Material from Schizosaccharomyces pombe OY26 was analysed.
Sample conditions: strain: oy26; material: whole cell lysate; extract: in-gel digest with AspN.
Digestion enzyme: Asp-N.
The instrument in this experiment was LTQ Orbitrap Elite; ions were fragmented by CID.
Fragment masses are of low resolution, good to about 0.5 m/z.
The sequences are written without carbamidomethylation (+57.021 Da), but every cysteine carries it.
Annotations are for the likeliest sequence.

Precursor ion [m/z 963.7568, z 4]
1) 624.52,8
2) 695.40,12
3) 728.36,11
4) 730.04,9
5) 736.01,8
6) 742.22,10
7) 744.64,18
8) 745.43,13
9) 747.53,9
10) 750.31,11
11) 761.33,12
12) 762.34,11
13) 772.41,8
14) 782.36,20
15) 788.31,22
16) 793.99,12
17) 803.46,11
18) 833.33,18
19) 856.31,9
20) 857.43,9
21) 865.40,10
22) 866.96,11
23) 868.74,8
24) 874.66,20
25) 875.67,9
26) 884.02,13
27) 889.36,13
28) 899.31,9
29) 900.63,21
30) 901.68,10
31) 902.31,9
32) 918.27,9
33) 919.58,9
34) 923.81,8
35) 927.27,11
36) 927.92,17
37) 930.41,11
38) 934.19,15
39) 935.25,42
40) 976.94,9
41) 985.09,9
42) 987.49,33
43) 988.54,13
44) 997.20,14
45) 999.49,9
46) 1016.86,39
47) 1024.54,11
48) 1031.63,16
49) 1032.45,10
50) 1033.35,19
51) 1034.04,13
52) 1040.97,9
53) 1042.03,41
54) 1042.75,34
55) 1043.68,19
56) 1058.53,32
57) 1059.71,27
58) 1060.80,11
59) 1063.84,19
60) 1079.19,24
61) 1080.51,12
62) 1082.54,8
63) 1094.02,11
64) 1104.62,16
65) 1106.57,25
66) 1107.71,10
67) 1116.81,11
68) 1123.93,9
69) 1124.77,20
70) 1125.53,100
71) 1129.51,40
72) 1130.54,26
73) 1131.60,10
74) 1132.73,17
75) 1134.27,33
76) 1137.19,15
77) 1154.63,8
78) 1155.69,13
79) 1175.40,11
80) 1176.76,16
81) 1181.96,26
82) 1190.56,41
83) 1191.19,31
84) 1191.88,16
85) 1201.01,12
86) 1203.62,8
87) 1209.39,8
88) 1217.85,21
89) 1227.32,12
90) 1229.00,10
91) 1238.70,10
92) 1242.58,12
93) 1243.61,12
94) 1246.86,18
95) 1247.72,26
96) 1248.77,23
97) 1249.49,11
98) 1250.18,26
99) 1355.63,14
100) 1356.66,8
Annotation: 761.33 (y7), 865.40 (b8), 985.09 (b18(2+)), 1042.03 (b19(2+)), 1079.19 (y21(2+)), 1104.62 (y10), 1134.27 (b21(2+)), 1190.56 (b22(2+)), 1355.63 (b12), 1356.66 (b12 iso1)
Suggested sequence: DTGDFESIAKYKPQDATTNPSLILAASKKPQYAALV
Match confidence: 0.99
Alternative assignments: none
PTMs: none
Elemental formula: C173H275N43O56
Mass error: -0.3 ppm
Intensity explained: 13%
Protein's organism: Schizosaccharomyces pombe
Observed mass: 3850.998 Da